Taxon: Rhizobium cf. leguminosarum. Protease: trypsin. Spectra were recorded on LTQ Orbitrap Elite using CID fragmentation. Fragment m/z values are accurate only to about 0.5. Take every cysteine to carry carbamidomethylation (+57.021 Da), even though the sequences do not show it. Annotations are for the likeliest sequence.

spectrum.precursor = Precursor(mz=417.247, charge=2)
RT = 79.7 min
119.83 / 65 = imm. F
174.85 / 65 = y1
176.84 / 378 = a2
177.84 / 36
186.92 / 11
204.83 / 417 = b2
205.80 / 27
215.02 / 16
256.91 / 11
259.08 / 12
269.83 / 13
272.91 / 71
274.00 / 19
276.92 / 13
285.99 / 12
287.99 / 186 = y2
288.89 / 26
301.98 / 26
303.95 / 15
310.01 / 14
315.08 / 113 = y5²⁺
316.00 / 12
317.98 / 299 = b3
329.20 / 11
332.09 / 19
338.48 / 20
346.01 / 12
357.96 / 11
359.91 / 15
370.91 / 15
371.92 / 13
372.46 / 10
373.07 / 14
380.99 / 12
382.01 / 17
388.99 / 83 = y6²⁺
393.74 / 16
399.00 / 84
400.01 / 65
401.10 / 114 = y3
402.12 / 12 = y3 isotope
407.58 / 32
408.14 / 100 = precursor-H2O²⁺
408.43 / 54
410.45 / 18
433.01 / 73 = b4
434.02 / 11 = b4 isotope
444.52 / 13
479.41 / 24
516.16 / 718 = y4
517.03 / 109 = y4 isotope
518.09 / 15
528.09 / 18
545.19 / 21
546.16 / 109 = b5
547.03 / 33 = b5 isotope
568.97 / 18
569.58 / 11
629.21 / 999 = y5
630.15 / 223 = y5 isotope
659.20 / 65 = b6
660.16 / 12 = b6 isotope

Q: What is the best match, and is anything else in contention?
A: {"GFLDIIR": "99%"}

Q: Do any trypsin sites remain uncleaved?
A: None were missed.

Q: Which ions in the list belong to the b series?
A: b2, b3, b4, b5 and b6.

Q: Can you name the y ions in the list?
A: y1, y2, y3, y4, y5 and y6.